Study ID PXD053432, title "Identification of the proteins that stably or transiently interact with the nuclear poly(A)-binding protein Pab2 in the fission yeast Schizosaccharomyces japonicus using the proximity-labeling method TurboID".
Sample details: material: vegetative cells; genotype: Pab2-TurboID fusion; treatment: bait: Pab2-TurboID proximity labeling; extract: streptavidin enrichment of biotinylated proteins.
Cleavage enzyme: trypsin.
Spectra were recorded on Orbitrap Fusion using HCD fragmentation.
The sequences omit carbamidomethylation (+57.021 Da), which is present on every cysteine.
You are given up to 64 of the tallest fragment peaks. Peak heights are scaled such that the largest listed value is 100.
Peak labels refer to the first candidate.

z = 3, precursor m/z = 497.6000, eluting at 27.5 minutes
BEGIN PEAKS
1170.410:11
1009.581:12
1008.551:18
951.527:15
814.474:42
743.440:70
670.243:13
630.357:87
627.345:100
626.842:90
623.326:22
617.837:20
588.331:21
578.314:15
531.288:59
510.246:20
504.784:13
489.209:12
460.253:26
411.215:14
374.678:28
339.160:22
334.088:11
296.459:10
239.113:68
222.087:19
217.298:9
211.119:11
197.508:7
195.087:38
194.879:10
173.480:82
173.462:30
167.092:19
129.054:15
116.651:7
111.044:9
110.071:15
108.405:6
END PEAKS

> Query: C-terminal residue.
Arginine (R).

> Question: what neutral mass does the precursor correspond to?
From (m/z − 1.00728) × 3 we get 1489.778 Da.

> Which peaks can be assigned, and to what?
m/z 460.25: y4
m/z 531.29: y5 +A
m/z 630.36: y6 +V
m/z 743.44: y7 +I
m/z 814.47: y8 +A
m/z 951.53: y9 +H
m/z 1008.55: y10 +G
m/z 504.78: y10++
m/z 578.31: y11++ +F
m/z 626.84: y12++ +P
m/z 239.11: b2 +TH
m/z 339.16: b6++
m/z 374.68: b7++ +A
m/z 617.84: y12-H2O++
m/z 211.12: a2
m/z 167.09: internal-GH-CO
m/z 195.09: internal-GH
m/z 510.25: internal-PFGHA
m/z 623.33: internal-PFGHAI
m/z 110.07: immonium H
m/z 627.35: y12++ isotope

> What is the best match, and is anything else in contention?
- THPFGHAIVAGVER (prob. 99%)

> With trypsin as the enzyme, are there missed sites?
Missed cleavages: none.

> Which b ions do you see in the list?
b2, b6 and b7.